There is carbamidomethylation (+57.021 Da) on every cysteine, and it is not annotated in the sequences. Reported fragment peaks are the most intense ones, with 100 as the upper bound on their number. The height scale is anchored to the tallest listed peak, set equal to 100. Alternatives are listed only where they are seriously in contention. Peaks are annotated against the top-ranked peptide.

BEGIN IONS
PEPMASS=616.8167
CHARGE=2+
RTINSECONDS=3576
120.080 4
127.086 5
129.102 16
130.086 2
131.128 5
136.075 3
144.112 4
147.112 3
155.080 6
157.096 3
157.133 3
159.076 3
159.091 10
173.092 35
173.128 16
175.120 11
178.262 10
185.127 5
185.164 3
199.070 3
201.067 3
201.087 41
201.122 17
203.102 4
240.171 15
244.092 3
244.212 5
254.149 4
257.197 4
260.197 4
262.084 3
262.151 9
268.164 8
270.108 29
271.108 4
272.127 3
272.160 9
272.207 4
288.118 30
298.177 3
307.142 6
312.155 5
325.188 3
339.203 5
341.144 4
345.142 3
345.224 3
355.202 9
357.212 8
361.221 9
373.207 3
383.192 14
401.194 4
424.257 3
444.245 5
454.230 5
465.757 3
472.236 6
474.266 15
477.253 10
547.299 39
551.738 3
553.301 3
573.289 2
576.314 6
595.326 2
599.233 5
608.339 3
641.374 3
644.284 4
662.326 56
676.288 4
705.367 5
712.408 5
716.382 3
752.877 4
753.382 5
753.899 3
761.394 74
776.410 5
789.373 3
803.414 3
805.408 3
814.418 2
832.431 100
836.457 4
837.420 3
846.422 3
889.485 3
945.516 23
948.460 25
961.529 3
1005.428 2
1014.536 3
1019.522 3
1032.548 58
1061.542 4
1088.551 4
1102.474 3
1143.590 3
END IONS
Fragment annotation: y1 +R 175.120 | y2 +S 262.151 | y3 +V 361.221 | y4 +W 547.299 | y5 +D 662.326 | y6 +V 761.394 | y7 +A 832.431 | y8 +L 945.516 | y9 +S 1032.548 | b2 +AE 201.087 | b3 +S 288.118 | b5 +LA 472.236 | y7-H2O 814.418 | y9-H2O 1014.536 | y10-H2O 1143.590 | b3-H2O 270.108 | b4-H2O 383.192 | b5-H2O 454.230 | b6-H2O 553.301 | a2 173.092 | a5 444.245 | int. LA-CO 157.133 | int. SL-CO 173.128 | int. LA 185.127 | int. SL 201.122 | int. SLA-H2O 254.149 | int. SLA 272.160 | Imm-W 159.091
Potential peptides:
- AESLAVDWVSR (99%)
Chemical formula: C54H85N15O18 | Theoretical neutral mass: 1231.6197 Da | Error: -0.7 ppm | Neutral mass: 1231.619 Da | Order not shown by the fragments: A1-E2

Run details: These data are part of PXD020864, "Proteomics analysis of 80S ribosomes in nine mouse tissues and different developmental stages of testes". The biological material was derived from Mus musculus. Proteins were digested with trypsin. Fragment spectra were generated by HCD and measured on Orbitrap Fusion Lumos.